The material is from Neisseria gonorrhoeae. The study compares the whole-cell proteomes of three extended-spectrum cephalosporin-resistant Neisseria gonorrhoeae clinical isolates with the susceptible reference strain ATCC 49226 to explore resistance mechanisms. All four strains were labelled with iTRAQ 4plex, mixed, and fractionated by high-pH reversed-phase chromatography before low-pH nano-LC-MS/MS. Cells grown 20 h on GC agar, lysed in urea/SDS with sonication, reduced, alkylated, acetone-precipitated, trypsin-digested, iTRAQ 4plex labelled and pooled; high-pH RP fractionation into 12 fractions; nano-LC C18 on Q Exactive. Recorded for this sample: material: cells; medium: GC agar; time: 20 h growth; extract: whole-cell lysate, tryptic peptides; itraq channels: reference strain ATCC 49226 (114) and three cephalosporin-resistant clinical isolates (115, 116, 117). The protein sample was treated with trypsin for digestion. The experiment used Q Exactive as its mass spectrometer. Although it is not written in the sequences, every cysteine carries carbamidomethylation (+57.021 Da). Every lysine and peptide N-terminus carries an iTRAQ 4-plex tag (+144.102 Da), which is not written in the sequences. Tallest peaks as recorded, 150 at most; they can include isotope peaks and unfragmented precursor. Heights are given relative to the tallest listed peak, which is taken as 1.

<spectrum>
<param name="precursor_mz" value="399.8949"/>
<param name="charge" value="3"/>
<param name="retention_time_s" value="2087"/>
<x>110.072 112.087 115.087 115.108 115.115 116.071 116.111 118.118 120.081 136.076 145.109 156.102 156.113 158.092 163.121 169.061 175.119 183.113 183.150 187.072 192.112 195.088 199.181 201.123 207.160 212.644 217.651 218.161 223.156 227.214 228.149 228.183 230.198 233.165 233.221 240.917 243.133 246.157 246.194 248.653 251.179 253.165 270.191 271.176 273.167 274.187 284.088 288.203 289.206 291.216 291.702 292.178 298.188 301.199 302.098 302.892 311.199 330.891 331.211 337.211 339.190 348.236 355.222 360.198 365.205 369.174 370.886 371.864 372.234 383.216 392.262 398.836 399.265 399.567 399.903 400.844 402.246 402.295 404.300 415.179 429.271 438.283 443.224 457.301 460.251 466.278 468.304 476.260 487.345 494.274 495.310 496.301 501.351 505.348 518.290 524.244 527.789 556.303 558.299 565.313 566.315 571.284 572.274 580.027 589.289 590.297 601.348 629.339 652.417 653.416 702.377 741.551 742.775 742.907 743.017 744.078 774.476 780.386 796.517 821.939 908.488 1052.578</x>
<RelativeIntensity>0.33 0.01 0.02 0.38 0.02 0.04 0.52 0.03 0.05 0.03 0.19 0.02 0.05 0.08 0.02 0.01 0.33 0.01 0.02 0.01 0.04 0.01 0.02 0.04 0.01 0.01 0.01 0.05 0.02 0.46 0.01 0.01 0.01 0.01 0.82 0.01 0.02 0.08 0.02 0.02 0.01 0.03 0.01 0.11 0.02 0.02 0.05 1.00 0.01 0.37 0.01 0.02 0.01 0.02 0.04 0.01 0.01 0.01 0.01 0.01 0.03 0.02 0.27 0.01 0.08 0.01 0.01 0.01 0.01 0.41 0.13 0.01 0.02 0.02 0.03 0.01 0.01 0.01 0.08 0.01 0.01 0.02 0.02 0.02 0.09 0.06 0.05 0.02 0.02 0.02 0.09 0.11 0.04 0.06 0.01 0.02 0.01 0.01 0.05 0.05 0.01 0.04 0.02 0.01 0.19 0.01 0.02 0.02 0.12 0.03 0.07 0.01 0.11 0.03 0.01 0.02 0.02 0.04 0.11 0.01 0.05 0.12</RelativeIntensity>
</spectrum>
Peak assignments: 175.119 y1 | 288.203 y2 | 460.251 y4 | 589.289 y5 | 702.377 y6 | 246.157 b1 | 383.216 b2 | 192.112 b2++ | 496.301 b3 | 248.653 b3++ | 158.092 y1-NH3 | 270.191 y2-H2O | 271.176 y2-NH3 | 443.224 y4-NH3 | 571.284 y5-H2O | 365.205 b2-H2O | 218.161 a1 | 355.222 a2 | 468.304 a3 | 169.061 internal EG-H2O | 187.072 internal EG | 243.133 internal IE | 284.088 internal EGD-H2O | 302.098 internal EGD | 415.179 internal IEGD | 110.072 H immonium | 112.087 R-NH3 immonium | 145.109 tag ion | 115.108 reporter | 115.115 reporter | 116.111 reporter | 289.206 y2 M+1 | 590.297 y5 M+1
Candidates: {"THLIEGDIR": 0.99}
Chemical formula: C49[13C]3H88N15[15N]O16
Calculated monoisotopic mass: 1196.6635 Da
Intensity explained: 54%
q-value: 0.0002
Neutral mass: 1196.663 Da